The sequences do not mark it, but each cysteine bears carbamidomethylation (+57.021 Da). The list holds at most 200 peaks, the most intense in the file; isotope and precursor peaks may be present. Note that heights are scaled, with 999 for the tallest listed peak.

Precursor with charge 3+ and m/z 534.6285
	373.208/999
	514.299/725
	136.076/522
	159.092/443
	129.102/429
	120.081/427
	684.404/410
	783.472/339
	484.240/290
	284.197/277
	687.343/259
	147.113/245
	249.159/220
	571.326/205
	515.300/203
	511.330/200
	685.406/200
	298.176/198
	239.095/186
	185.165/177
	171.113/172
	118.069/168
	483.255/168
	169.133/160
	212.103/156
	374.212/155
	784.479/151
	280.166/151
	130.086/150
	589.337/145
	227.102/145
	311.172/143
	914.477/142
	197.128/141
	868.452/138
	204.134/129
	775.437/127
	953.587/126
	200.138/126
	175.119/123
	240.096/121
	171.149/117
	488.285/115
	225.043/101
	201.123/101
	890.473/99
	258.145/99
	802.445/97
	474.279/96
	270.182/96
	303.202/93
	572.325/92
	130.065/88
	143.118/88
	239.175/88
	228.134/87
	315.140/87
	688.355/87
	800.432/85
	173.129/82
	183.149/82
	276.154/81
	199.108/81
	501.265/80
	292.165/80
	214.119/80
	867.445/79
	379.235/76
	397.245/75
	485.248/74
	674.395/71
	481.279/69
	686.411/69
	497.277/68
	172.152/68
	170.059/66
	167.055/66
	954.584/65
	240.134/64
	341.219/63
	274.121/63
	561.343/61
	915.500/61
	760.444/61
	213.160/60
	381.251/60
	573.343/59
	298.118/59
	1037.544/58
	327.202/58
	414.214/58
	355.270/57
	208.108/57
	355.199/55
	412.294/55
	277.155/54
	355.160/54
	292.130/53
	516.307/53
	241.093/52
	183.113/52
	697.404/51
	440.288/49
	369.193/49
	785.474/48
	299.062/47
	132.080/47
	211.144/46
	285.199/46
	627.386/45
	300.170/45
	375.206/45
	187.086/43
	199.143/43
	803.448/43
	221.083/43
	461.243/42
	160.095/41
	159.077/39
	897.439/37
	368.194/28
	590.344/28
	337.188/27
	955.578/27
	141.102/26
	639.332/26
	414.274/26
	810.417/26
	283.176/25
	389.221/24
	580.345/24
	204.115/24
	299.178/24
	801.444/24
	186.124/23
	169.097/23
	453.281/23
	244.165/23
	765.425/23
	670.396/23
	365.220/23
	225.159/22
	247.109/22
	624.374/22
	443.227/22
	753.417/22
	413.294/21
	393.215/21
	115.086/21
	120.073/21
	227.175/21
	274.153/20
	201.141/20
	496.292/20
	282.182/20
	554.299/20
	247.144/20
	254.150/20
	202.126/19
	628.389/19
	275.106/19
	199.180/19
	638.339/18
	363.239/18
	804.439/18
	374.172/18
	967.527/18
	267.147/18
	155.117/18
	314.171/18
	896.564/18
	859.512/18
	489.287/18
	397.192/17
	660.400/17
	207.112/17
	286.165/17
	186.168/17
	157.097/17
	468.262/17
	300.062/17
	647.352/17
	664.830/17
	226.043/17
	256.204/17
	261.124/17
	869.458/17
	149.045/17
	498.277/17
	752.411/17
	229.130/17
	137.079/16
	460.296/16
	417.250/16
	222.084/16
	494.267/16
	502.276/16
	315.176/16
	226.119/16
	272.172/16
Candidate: KYPVTVNLWQPEK
Confidence in the match: 0.99
Precursor error: +1.5 ppm; Share of listed intensity explained: 36%; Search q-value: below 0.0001
Peak annotations:
- y3, 373.208
- Y immonium, 136.076
- W immonium, 159.092
- y1-H2O, 129.102
- y4-NH3, 484.240
- y5, 687.343
- y1, 147.113
- b5-H2O, 571.326
- internal PVT, 298.176
- y4-H2O, 483.255
- y3 isotope, 374.212
- internal PVT-H2O, 280.166
- y1-NH3, 130.086
- b5, 589.337
- y7, 914.477
- b4, 488.285
- y2-H2O, 258.145
- b7, 802.445
- b5-H2O isotope, 572.325
- y6, 800.432
- y2, 276.154
- y4, 501.265
- b2, 292.165
- internal PVTV, 397.245
- y4-NH3 isotope, 485.248
- a5, 561.343
- internal VNL, 327.202
- internal NLW, 414.214
- y3-H2O, 355.199
- internal QPE, 355.160
- b7 isotope, 803.448
- internal YPVT, 461.243
- W immonium isotope, 160.095
- y7-NH3, 897.439
- b5 isotope, 590.344
- b3, 389.221
- internal PVT isotope, 299.178
- b6-H2O, 670.396
- internal PVTVNL, 624.374
- b7-NH3++, 393.215
- b2-H2O, 274.153
- b4 isotope, 489.287
- b5-H2O++, 286.165
- y11-NH3++, 647.352
- Y immonium isotope, 137.079

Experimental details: Sample source (organism): Glycine max. Experimental condition: material: leaf; setting: growth chamber, vermiculite; time: 28 days after planting. Enzyme used for proteolysis: trypsin. Instrument of acquisition: Q Exactive HF.